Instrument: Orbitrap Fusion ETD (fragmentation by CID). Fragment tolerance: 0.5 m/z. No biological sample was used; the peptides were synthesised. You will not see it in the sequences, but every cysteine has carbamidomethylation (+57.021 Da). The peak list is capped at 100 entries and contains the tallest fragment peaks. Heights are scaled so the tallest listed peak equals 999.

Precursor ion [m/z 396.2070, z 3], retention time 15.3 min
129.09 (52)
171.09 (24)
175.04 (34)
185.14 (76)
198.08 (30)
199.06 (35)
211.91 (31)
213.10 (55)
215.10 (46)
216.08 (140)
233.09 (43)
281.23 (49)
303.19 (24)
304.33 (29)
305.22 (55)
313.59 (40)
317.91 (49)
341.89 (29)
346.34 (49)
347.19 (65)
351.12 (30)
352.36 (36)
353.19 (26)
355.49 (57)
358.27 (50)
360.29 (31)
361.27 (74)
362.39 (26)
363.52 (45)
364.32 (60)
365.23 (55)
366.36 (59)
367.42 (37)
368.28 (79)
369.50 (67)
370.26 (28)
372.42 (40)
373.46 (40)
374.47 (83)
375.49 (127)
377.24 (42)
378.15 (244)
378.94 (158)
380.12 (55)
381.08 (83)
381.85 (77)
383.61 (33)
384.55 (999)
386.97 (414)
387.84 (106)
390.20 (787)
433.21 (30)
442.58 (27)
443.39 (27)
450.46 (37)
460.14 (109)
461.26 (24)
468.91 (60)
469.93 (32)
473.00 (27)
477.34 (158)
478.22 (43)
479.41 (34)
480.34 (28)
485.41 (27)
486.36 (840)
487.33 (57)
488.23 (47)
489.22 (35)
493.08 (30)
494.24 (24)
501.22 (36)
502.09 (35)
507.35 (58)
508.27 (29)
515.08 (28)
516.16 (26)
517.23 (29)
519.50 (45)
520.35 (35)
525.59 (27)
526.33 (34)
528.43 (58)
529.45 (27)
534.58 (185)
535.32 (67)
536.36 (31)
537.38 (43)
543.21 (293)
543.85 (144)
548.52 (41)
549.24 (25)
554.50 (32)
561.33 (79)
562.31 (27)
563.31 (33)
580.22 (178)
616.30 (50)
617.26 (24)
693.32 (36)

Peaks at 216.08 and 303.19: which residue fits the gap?
With a residue mass of 87.03, serine (S) matches the gap of 87.11.

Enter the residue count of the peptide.
11 amino acid residues.

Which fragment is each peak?
233.09	y2 +TL
361.27	y3 +K
460.14	y4 +V
561.33	y5 +T
374.47	y7^2+ +GE
486.36	y9^2+ +SH
543.21	y10^2+ +N
216.08	b2 +TN
303.19	b3 +S
390.20	precursor-18^3+
362.39	y3 iso1
461.26	y4 iso1
562.31	y5 iso1

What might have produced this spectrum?
TNSHGETVKTL - 99%

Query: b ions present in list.
b2 and b3.

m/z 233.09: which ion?
mz=233.09; ion=y2; description=the last 2 residues (TL), charge 1+

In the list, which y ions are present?
y2, y3, y4, y5, y7, y9 and y10.